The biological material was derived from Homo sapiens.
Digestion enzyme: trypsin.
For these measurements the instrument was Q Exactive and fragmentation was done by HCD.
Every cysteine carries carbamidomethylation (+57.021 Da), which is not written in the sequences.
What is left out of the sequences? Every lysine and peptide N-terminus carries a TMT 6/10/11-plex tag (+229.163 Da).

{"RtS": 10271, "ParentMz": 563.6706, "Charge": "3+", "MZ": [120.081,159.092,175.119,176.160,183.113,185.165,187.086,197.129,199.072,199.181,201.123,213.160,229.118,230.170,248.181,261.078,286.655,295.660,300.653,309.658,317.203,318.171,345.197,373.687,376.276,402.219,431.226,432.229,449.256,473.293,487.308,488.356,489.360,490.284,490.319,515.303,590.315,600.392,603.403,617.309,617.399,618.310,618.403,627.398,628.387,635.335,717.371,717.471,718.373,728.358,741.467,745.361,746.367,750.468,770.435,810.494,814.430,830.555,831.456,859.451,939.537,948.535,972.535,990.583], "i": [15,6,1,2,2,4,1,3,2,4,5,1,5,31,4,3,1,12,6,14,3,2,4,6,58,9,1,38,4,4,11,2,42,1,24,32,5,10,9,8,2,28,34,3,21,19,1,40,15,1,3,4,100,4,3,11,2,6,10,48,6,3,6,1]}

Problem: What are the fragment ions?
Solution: 376.276: y1 +K, 489.360: y2 +L, 618.403: y3 +E, 717.471: y4 +V, 830.555: y5 +I, 317.203: b1 +S, 432.229: b2 +D, 618.310: b3 +W, 746.367: b4 +Q, 859.451: b5 +L, 972.535: b6 +I, 600.392: y3-H2O, 728.358: b4-H2O, 590.315: a3, 718.373: a4, 831.456: a5, 185.165: int. IV-CO, 201.123: int. VE-CO, 213.160: int. IV, 229.118: int. VE, 159.092: immonium W, 230.170: whole tag

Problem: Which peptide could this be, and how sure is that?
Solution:
1. SDWQLIVELK | secure